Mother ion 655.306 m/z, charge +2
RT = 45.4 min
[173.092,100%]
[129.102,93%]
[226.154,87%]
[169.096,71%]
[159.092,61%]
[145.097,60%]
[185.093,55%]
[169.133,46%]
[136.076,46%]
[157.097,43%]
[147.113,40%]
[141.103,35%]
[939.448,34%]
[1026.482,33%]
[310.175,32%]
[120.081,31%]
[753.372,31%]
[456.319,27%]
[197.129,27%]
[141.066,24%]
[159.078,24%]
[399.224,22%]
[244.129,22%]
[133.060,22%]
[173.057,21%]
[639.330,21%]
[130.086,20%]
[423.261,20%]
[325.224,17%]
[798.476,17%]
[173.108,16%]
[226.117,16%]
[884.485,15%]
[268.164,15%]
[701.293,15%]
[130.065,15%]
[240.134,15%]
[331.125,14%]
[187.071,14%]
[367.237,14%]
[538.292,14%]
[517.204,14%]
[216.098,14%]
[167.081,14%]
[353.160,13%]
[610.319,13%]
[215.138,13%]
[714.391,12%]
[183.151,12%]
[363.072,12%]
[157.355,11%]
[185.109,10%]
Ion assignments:
m/z 147.113: y1 +K
m/z 310.175: y2 +Y
m/z 423.261: y3 +L
m/z 538.292: y4 +D
m/z 639.330: y5 +T
m/z 753.372: y6 +N
m/z 939.448: y7 +W
m/z 1026.482: y8 +S
m/z 187.071: b2 +AD
m/z 129.102: y1-H2O
m/z 130.086: y1-NH3
m/z 159.078: a2
m/z 331.125: NTD internal
m/z 517.204: WNTD internal
m/z 136.076: immonium Y
m/z 159.092: immonium W
First choice: ADPSWNTDLYK (very high)
Modifications: none
Elemental formula: C59H84N14O20
Theoretical neutral mass: 1308.5986 Da
Residues the ladder does not order: A1-D2

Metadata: Sample details: material: conidial surface peptides (trypsin shaving); medium: potato dextrose agar. The proteins underwent trypsin digestion. Instrument for these spectra: Q Exactive HF.